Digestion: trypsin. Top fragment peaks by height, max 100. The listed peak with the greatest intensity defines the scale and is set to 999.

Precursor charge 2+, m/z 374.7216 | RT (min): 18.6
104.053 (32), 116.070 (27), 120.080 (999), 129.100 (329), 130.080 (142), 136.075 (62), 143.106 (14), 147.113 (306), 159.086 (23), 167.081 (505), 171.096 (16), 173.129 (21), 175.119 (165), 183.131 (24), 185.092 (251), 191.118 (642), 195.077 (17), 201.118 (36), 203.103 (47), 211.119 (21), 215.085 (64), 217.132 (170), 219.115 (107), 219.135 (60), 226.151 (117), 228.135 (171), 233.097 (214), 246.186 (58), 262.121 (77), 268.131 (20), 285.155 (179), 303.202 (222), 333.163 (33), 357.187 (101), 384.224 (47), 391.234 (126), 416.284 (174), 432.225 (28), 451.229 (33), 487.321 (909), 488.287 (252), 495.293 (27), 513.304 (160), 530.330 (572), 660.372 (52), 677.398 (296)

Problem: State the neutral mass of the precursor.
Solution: Evaluating 2 × (m/z − 1.00728) gives 747.429 Da.

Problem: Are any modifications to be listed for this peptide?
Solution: No reportable modification.

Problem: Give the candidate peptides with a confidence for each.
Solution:
1) AFNLGVK (confidence 0.99)

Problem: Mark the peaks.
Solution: {"120.080": "imm. F", "129.100": "y1-H2O", "147.113": "y1", "191.118": "a2", "219.115": "b2", "228.135": "internal NL", "285.155": "internal NLG", "303.202": "y3", "384.224": "internal NLGV", "416.284": "y4", "432.225": "internal FNLG", "513.304": "y5-NH3", "530.330": "y5", "660.372": "y6-NH3", "677.398": "y6"}

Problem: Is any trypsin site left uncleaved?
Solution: No site was missed.

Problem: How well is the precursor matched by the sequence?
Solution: Calc. m/z 374.7212, error +1.0 ppm.

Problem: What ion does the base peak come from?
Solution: m/z 120.080 is identified as imm. F, representing the immonium ion of phenylalanine.